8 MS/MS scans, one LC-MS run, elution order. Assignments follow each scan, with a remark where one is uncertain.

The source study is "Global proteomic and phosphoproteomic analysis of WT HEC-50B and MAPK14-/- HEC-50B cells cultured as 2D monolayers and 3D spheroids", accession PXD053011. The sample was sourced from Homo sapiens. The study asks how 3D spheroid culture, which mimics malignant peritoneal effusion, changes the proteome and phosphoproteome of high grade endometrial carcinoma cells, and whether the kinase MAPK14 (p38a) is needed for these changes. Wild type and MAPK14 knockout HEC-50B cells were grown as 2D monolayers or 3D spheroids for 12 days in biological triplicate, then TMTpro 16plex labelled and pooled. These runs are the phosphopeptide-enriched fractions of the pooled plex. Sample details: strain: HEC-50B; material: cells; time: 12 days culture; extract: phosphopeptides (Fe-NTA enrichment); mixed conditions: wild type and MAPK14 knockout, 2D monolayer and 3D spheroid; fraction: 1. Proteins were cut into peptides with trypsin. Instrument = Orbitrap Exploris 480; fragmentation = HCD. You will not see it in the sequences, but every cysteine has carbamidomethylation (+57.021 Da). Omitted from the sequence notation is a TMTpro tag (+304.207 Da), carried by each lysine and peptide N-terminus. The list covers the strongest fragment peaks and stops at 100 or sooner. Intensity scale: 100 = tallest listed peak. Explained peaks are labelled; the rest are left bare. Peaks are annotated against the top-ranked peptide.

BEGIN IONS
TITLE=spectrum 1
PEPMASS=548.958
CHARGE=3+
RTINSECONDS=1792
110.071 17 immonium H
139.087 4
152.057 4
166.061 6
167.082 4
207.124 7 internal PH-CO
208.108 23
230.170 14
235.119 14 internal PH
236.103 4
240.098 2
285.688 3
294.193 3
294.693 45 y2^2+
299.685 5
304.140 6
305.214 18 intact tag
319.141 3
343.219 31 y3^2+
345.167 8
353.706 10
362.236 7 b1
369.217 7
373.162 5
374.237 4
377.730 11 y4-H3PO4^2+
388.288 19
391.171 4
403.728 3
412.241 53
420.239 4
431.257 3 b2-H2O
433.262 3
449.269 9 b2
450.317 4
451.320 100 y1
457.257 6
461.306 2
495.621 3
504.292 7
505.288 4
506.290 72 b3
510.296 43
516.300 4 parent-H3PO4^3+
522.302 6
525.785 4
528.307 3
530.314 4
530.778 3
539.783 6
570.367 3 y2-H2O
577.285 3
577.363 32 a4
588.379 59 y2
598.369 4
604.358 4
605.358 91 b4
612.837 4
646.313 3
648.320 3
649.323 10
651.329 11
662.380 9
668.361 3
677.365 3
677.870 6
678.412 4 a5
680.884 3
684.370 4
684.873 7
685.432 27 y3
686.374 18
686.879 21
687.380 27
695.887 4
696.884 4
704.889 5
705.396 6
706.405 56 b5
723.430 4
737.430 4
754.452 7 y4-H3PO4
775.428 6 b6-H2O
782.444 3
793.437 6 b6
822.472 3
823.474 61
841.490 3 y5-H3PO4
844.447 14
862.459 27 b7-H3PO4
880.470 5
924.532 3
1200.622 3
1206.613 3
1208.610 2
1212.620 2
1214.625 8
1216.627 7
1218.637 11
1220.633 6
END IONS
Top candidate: GSGVTSS[Phospho]PHK, 0.99

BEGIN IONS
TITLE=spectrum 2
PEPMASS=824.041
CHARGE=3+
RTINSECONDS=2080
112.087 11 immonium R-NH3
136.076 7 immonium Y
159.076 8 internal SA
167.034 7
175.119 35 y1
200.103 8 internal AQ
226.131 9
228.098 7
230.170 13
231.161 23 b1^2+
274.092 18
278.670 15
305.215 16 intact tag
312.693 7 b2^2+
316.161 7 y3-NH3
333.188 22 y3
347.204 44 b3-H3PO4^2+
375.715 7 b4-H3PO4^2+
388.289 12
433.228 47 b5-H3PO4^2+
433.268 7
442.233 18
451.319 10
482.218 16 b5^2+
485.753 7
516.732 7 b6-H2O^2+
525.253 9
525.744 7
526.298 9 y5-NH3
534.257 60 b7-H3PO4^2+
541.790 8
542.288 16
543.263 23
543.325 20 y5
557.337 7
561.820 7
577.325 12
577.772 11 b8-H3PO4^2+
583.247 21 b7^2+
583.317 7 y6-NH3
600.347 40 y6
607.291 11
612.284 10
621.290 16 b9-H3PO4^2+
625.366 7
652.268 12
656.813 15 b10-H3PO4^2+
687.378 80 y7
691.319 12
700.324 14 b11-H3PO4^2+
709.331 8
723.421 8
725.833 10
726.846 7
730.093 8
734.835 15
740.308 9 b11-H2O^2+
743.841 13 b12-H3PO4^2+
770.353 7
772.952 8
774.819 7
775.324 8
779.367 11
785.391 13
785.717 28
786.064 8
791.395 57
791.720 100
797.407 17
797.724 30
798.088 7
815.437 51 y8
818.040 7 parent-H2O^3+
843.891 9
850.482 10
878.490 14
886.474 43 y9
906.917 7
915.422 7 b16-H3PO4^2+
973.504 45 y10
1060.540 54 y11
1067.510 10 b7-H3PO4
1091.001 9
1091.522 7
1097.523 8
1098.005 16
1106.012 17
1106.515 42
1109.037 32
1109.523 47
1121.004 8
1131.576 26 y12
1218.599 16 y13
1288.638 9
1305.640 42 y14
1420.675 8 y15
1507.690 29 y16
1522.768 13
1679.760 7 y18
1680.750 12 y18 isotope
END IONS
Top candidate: RYS[Phospho]GDSDSSASSAQSGPLGTR, 0.99

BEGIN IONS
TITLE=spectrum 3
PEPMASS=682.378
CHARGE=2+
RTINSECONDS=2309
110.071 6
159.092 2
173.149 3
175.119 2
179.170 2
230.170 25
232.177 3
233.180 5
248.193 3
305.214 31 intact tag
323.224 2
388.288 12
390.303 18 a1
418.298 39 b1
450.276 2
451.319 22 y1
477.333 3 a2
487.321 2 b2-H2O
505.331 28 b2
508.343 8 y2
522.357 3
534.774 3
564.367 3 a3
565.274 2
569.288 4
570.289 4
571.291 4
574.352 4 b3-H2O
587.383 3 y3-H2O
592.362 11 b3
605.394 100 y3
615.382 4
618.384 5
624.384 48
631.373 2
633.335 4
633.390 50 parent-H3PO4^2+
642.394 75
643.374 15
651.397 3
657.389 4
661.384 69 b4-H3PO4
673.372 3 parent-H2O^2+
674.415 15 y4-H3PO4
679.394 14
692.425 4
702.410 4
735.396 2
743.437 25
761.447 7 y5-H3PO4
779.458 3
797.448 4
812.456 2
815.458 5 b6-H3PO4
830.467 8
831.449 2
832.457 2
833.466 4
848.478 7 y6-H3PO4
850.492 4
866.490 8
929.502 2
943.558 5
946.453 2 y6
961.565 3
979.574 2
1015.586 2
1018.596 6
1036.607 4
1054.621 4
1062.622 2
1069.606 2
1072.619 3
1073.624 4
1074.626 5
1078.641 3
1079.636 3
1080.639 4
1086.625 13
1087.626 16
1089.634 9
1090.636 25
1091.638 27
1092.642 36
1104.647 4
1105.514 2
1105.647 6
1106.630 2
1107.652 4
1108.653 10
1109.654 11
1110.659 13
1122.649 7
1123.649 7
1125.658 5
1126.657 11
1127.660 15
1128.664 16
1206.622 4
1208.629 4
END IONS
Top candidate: LSSS[Phospho]PGK, 0.95

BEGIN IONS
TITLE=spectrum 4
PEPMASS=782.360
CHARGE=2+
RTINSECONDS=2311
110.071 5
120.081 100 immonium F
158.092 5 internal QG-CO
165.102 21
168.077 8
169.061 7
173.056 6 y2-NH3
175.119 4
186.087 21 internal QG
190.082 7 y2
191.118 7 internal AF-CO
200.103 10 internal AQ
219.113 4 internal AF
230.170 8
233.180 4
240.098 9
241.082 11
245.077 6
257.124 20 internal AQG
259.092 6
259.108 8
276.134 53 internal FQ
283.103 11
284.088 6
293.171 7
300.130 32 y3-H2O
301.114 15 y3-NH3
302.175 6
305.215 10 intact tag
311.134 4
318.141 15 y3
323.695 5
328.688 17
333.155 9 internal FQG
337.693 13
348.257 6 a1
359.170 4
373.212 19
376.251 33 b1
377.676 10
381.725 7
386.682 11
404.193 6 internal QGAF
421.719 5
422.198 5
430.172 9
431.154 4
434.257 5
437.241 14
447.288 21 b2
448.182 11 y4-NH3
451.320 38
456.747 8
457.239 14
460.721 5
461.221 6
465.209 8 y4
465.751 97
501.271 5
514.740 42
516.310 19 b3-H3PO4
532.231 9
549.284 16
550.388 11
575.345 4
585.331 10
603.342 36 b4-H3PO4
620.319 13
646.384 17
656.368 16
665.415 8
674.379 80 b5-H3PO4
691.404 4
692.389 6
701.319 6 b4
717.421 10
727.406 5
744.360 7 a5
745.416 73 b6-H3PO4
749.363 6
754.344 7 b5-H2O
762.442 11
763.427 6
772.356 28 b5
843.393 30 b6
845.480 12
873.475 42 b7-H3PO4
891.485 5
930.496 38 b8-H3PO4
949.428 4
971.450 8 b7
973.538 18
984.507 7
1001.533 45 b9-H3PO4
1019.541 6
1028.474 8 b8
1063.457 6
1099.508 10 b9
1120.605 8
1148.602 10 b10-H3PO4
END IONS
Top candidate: AAS[Phospho]SAAQGAFQGN, 0.98

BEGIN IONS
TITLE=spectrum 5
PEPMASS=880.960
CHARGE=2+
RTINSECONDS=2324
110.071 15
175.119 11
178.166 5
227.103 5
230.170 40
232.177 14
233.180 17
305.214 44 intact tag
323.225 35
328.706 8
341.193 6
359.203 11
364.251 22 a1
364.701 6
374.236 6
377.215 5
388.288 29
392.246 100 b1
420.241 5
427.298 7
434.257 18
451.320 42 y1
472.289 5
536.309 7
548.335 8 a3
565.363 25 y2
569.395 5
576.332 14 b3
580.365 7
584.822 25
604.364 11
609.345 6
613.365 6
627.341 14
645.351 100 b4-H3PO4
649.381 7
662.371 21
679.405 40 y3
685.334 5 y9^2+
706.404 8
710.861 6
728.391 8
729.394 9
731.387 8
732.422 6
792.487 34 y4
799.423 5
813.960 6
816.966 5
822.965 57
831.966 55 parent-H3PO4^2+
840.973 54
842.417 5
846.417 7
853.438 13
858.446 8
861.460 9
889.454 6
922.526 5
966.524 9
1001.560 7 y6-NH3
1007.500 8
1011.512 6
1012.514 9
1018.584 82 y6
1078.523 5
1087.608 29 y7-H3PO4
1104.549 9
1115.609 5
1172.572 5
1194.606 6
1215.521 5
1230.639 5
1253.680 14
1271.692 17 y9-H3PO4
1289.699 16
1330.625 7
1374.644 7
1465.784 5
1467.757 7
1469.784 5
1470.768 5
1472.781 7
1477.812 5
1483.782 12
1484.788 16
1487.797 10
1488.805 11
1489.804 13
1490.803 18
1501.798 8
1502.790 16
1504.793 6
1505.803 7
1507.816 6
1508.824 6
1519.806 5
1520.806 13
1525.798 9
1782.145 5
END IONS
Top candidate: SPSS[Phospho]PELNNK, 0.99

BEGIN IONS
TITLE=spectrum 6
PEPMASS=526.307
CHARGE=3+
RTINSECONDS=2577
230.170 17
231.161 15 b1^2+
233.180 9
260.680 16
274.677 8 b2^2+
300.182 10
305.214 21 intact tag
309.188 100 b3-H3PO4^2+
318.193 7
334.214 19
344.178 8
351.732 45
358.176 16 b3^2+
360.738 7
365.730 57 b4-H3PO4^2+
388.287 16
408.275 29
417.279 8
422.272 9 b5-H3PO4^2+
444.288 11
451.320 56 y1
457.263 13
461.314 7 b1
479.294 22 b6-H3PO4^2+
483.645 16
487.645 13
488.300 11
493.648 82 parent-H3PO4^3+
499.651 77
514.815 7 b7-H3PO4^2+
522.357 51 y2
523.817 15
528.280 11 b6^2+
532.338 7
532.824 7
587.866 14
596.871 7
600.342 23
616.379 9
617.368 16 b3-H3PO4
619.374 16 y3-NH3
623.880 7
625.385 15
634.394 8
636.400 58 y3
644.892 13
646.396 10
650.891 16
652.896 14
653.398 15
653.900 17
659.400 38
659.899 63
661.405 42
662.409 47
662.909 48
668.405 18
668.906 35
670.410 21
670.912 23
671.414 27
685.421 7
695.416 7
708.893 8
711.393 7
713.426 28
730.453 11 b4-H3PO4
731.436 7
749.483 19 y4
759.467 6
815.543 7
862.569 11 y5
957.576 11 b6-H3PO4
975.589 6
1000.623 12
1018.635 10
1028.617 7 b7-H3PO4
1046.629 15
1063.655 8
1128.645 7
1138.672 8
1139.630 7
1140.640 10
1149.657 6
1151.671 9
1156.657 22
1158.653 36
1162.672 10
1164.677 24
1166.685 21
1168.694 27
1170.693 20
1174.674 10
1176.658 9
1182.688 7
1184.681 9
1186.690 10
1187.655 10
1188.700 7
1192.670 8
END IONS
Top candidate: RSS[Phospho]LLNAK, 0.50; alternatively RSS[Phospho]ILNAK, 0.50

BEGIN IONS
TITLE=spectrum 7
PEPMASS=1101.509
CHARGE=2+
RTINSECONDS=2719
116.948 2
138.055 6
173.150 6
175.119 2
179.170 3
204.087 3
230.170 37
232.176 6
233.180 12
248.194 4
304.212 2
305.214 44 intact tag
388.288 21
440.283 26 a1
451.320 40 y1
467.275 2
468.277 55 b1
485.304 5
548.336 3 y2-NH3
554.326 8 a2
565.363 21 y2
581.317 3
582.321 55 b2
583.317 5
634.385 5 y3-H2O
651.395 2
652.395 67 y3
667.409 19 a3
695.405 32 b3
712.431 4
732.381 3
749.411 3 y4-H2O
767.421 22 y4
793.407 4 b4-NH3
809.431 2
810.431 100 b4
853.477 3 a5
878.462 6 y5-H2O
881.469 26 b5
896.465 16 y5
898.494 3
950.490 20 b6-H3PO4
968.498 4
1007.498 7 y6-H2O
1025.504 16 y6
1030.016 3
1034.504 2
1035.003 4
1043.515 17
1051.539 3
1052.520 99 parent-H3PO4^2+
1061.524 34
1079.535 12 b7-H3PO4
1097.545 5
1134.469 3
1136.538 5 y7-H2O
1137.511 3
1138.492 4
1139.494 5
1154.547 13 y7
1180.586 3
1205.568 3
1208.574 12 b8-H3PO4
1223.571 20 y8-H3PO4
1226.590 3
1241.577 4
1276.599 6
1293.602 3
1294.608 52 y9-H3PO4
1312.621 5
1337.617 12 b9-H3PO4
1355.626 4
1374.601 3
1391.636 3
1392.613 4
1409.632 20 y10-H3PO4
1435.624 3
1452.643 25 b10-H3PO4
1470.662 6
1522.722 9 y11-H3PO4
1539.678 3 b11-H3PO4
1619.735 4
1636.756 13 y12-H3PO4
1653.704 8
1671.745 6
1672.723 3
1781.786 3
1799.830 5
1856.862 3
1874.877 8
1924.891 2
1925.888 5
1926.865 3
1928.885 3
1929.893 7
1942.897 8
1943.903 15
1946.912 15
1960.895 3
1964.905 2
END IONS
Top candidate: YNLDAS[Phospho]EEEDSNK, 0.99

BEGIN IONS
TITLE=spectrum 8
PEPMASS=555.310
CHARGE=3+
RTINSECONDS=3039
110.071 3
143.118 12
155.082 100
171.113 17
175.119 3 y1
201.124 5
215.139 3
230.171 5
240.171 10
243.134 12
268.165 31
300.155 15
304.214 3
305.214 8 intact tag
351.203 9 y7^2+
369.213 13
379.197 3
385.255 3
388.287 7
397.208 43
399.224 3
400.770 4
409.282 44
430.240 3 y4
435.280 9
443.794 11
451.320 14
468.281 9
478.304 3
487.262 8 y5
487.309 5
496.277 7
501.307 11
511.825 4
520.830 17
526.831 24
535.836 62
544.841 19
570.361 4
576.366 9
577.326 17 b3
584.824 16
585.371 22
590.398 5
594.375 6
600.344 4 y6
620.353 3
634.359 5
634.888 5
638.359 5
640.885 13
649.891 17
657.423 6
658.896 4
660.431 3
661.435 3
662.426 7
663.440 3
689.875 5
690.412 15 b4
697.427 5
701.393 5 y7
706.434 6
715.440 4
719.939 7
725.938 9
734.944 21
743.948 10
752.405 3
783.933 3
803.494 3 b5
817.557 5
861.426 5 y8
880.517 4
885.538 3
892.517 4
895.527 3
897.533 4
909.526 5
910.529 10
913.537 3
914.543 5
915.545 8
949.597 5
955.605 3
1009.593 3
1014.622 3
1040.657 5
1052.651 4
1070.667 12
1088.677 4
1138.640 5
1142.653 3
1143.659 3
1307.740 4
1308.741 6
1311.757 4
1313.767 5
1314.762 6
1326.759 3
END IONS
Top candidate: NTGIICTIGPASR, 0.90